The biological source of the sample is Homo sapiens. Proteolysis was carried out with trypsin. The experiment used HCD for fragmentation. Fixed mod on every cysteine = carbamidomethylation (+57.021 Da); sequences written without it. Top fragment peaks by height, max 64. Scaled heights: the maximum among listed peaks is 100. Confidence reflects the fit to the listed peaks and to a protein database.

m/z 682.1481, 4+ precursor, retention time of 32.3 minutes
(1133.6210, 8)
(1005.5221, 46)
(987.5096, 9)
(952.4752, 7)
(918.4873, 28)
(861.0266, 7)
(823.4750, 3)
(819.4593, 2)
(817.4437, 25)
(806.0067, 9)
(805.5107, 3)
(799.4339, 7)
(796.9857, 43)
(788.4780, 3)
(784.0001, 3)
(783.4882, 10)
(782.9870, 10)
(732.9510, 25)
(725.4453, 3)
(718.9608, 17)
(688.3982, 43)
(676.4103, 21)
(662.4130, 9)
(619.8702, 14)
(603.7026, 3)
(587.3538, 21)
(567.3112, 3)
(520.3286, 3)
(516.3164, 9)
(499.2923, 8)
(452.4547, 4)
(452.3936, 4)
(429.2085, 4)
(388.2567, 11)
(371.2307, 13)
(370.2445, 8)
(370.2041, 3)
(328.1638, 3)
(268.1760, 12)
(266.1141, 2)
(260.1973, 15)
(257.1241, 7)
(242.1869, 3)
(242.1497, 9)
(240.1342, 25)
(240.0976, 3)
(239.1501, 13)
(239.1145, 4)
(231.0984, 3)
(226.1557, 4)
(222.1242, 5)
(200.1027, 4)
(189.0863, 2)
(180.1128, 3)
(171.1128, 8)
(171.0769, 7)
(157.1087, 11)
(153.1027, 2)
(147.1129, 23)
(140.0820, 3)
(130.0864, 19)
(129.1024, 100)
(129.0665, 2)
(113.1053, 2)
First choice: RKPKSATLRAELLQKSTETAQQLK
Chance of being right: 99%
PTMs: none | Formula: C117H209N37O37 | Calculated mass: 2724.5610 Da | From protein: Negative elongation factor A (NELFA, Q9H3P2) | Species: Homo sapiens | Neutral mass: 2724.563 Da
Annotated peaks:
ion	m/z
y1-H2O+	129.1024
y9+	1005.5221
y6+	688.3982
b14++	796.9857
y8+	918.4873
b13++	732.9510
y7+	817.4437
y1+	147.1129
y5+	587.3538
b12++	676.4103
y1-NH3+	130.0864
y2+	260.1973
b11++	619.8702
y3-NH3+	371.2307
b2-NH3+	268.1760
y3+	388.2567
int LQ	242.1497
y4+	516.3164
y9-H2O+	987.5096
y3-H2O+	370.2445
y10+	1133.6210
y4-NH3+	499.2923
b15++	861.0266
int ST-H2O	171.0769
int QQ	257.1241
y7-H2O+	799.4339
int KP	226.1557
int TAQQ	429.2085
int AQ	200.1027
y2-H2O+	242.1869
b14-NH3++	788.4780
int AQQ	328.1638
y10++	567.3112
int TE	231.0984
int ST	189.0863